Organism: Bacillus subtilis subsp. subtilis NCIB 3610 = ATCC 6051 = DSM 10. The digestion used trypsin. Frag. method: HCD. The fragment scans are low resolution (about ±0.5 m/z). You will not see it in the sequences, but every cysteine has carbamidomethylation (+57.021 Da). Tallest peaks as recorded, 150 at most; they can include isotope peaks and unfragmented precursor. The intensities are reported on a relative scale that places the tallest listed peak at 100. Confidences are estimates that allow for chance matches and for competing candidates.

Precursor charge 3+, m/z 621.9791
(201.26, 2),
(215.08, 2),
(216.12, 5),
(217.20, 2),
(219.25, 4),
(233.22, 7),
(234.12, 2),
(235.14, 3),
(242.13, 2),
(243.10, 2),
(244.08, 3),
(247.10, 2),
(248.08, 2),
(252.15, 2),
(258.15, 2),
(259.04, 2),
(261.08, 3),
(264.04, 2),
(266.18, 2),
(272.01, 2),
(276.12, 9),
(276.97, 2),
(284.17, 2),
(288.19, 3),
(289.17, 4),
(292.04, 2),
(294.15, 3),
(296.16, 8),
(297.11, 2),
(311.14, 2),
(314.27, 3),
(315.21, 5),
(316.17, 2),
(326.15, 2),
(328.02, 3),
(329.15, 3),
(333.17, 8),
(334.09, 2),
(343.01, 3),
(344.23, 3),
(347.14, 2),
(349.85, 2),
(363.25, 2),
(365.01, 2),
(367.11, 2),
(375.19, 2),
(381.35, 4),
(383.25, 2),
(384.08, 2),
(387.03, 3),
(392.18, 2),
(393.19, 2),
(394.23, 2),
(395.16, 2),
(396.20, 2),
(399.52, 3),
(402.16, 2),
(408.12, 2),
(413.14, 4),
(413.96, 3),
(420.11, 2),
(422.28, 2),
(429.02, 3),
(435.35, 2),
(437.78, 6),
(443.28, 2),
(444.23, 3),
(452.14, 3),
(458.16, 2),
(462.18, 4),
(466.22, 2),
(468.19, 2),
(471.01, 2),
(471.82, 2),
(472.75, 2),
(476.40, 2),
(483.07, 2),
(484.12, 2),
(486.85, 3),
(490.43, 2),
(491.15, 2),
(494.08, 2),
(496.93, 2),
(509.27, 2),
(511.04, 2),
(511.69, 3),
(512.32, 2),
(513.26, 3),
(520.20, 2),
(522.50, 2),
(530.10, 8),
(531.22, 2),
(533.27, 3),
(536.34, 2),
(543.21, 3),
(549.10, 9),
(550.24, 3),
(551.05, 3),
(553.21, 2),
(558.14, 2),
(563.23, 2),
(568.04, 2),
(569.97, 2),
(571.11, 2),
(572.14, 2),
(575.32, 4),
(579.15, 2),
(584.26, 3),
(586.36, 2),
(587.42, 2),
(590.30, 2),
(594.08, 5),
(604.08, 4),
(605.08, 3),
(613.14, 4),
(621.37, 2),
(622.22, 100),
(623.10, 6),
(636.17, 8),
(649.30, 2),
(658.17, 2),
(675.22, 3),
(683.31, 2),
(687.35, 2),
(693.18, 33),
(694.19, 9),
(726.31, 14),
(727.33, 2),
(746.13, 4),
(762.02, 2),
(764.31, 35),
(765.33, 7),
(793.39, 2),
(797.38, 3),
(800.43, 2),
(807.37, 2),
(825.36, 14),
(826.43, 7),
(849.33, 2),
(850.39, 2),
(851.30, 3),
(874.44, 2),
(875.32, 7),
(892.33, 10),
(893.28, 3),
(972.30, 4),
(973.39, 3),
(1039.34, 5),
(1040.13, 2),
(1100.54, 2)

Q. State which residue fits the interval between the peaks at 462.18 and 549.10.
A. They sit 86.92 apart, and that matches serine (S) (residue mass 87.03).

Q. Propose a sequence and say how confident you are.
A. SKQGEPVVFQAGSSETGR
Confidence in the match: 0.99

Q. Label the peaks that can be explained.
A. 216.12 [b2] | 314.27 [b6^2] | 333.17 [y3] | 344.23 [b3] | 413.14 [b8^2] | 444.23 [y4-H2O] | 462.18 [y4] | 530.10 [b5] | 549.10 [y5] | 550.24 [y5 M+1] | 636.17 [y6] | 693.18 [y7] | 694.19 [y7 M+1] | 726.31 [b7] | 727.33 [b7 M+1] | 764.31 [y8] | 765.33 [y8 M+1] | 825.36 [b8] | 826.43 [b8 M+1] | 892.33 [y9] | 893.28 [y9 M+1] | 972.30 [b9] | 973.39 [b9 M+1] | 1039.34 [y10] | 1100.54 [b10]